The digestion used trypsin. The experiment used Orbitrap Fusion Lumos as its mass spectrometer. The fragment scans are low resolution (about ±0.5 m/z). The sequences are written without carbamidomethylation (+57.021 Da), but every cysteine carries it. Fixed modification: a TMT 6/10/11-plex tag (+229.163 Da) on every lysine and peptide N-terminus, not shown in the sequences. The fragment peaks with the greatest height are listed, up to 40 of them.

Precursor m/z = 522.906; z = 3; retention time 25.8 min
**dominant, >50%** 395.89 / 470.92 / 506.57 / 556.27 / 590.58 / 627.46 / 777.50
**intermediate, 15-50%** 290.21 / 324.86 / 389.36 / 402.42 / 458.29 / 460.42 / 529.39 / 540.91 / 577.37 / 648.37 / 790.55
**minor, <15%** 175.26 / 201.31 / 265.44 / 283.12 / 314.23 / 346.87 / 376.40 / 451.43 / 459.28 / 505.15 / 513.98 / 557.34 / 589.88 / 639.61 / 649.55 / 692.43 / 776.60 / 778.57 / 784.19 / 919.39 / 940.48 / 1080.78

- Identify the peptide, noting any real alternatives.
  AEFAEYAS(ph)VDR - 99%

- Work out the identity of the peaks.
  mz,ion
175.26,y1 +R
290.21,y2 +D
556.27,y4 +S(ph)V
627.46,y5 +A
314.23,y5++
790.55,y6 +Y
395.89,y6++
919.39,y7 +E
460.42,y7++
577.37,b3 +AEF
648.37,b4 +A
324.86,b4++
777.50,b5 +E
940.48,b6 +Y
470.92,b6++
506.57,b7++ +A
589.88,b8++ +S(ph)
639.61,b9++ +V
458.29,y4-H3PO4
529.39,y5-H3PO4
265.44,y5-H3PO4++
692.43,y6-H3PO4
346.87,y6-H3PO4++
451.43,y7-H2O++
540.91,b8-H3PO4++
590.58,b9-H3PO4++
402.42,a2
389.36,y3 or b5++
459.28,y4-H3PO4 13C
557.34,y4 13C
649.55,b4 13C
778.57,b5 13C

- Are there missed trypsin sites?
  No, none.

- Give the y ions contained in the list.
  y1, y2, y4, y5, y6 and y7.

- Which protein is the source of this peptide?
  Phosphoprotein associated with glycosphingolipid-enriched microdomains 1 (PAG1, Q9NWQ8), residues 222 to 232.

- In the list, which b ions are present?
  b3, b4, b5, b6, b7, b8 and b9.